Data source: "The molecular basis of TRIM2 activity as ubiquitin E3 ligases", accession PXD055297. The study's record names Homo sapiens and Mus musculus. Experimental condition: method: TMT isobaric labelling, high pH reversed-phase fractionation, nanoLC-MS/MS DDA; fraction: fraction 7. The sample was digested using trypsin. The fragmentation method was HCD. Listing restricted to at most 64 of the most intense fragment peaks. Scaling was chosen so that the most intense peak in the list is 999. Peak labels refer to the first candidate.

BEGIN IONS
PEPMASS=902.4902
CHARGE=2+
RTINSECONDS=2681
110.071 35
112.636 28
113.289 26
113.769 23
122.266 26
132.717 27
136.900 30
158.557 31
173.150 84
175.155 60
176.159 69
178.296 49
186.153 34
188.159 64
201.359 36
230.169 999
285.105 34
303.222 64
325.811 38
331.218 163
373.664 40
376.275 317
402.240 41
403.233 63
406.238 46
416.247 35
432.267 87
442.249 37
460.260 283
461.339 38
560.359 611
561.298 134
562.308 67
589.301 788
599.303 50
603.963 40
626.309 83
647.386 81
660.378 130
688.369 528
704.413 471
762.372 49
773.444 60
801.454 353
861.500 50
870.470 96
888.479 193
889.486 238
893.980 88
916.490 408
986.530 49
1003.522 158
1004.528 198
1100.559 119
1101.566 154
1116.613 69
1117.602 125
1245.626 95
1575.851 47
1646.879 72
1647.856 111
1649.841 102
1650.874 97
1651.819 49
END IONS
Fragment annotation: 230.169 -> whole tag, 303.222 -> a1, 331.218 -> b1, 376.275 -> y1, 432.267 -> a2, 442.249 -> b2-H2O, 460.260 -> b2, 560.359 -> y3, 589.301 -> b3, 647.386 -> y4, 660.378 -> a4, 688.369 -> b4, 704.413 -> y5, 801.454 -> b5, 870.470 -> b6-H2O, 888.479 -> b6, 893.980 -> precursor-NH3 2+, 916.490 -> y7, 1003.522 -> y8, 1004.528 -> y8 M+1, 1100.559 -> b8, 1101.566 -> b8 M+1, 1116.613 -> y9
ID: (tmt)-TEEVLSPDGSPSK(tmt)
Assignment confidence: 99%
Runners-up: none
Mods: a TMT 6/10/11-plex tag on the N-terminus and a TMT 6/10/11-plex tag on K13
Monoisotopic mass: 1802.9668 Da
Error: -0.5 ppm
Intensity explained: 72%
Cleavages seen: 10 of 12
Protein match: Gamma-adducin (Add3, Q9QYB5)
Position in protein: 668-680
Organism: Mus musculus
Measured neutral mass: 1802.966 Da